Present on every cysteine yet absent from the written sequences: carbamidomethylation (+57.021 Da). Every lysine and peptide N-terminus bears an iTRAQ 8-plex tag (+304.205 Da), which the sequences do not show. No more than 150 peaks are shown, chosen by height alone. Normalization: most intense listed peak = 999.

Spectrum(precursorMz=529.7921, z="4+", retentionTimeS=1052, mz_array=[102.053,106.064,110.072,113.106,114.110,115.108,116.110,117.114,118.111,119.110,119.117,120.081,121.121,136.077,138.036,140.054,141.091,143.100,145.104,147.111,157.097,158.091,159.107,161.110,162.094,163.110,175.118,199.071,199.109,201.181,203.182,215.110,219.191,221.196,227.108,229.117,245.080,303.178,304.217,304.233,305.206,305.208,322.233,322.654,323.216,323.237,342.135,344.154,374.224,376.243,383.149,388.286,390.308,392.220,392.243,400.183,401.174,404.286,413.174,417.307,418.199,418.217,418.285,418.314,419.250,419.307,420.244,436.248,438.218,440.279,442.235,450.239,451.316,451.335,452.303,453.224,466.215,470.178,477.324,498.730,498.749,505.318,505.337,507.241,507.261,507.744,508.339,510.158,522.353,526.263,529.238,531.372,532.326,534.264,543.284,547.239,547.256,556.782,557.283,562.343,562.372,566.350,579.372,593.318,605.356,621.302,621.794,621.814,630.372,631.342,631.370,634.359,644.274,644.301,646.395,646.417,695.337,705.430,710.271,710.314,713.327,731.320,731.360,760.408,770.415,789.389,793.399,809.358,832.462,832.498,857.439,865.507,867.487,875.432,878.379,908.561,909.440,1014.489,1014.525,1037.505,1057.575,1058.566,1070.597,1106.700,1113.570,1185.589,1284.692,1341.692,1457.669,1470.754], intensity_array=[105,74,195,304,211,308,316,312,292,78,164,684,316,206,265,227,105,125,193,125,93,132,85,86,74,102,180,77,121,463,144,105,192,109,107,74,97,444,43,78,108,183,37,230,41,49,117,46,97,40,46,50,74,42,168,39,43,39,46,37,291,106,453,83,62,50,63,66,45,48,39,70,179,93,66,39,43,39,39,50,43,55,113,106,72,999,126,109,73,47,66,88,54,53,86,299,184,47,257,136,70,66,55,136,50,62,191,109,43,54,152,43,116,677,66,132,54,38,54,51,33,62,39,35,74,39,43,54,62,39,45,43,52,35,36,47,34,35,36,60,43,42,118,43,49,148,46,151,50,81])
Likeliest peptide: LLDEGVDANYRDK
ID confidence: probable
PTMs: only the fixed ones; Chemical formula: C78[13C]14H150N24[15N]2O30; Monoisotopic mass: 2115.1422 Da; Precursor mass error: -1.4 ppm; Intensity explained: 21%; Cleavages seen: 8 of 12; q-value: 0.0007; Measured neutral mass: 2115.139 Da; Stretches of unproven order: L1-L2, A8-R11
Explained peaks:
113.106 reporter ion
114.110 reporter ion
115.108 reporter ion
116.110 reporter ion
117.114 reporter ion
118.111 reporter ion
119.110 reporter ion
119.117 reporter ion
121.121 reporter ion
136.077 imm Y
390.308 a1
451.316 y1
566.350 y2
593.318 y7²⁺
646.417 b3
705.430 y3-NH3
793.399 y11²⁺
832.462 b5
867.487 y4-H2O
1070.597 y6
1284.692 y8
1341.692 y9
1470.754 y10

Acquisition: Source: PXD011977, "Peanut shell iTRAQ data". Species sampled: Arachis hypogaea. The sample: run type: fraction series; material: shell; extract: high-pH reversed-phase peptide fraction; itraq channels: mixed treatment conditions. Digested with trypsin. Measured on TripleTOF 5600.